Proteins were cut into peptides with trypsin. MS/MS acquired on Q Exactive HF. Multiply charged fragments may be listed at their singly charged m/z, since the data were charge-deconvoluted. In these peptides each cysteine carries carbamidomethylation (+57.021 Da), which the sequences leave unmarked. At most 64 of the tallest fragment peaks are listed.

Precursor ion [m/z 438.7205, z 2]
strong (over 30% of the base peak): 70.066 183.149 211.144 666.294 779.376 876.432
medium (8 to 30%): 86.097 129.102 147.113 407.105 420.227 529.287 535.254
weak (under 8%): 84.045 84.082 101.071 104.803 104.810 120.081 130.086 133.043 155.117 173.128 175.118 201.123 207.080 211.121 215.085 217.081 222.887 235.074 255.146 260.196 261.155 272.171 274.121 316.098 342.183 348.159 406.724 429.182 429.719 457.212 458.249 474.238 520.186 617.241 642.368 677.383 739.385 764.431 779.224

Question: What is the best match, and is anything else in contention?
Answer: PLMDCLK
Assignment confidence: near certain, 99%

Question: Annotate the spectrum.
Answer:
147.113: y1
260.196: y2
420.227: y3
535.254: y4
666.294: y5
779.376: y6
211.144: b2
342.183: b3
457.212: b4
617.241: b5
129.102: y1-H2O
130.086: y1-NH3
183.149: a2
876.432: precursor
274.121: internal CL
407.105: internal MDC
520.186: internal LMDC
70.066: P immonium
84.082: K-NH3 immonium
86.097: L/I immonium
133.043: C(cam) immonium

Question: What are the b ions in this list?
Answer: b2, b3, b4 and b5.

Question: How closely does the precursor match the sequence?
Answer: m/z (calc) = 438.7195; error = +2.2 ppm.